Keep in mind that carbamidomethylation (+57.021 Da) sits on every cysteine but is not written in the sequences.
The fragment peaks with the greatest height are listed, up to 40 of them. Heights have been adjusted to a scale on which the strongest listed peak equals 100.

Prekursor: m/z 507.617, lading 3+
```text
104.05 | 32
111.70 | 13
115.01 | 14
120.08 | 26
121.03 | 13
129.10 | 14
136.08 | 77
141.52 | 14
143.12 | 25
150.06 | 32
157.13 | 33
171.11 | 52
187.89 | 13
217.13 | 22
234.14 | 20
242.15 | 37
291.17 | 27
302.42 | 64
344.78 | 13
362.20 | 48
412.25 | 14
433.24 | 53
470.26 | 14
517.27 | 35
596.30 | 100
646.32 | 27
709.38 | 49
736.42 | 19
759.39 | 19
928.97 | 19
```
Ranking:
1. VALGALDTALYAAGSK (99%)
Calculated mass: 1519.8246 Da
Bond coverage: 8 of 15
Measured neutral mass: 1519.829 Da
Matched peaks: y(2) 234.14; y(3) 291.17; y(4) 362.20; y(5) 433.24; y(6) 596.30; y(7) 709.38; b(2) 171.11; b(5) 412.25; y(1)-H2O 129.10; a(2) 143.12; internal ALG 242.15; imm Y 136.08

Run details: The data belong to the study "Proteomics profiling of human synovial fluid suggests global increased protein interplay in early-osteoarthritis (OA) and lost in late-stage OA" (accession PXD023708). The analysed material came from Homo sapiens. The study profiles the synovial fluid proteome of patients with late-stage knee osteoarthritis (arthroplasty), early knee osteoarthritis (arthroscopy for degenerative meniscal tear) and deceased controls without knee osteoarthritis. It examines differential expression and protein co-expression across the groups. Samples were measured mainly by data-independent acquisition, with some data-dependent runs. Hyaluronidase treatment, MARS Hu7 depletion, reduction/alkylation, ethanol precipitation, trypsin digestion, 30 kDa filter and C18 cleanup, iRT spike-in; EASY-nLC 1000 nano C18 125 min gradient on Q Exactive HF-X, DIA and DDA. Sample conditions: material: synovial fluid; clinical group: knee osteoarthritis. Peptides were produced with trypsin as the protease. Data were collected with HCD fragmentation on Q Exactive HF-X.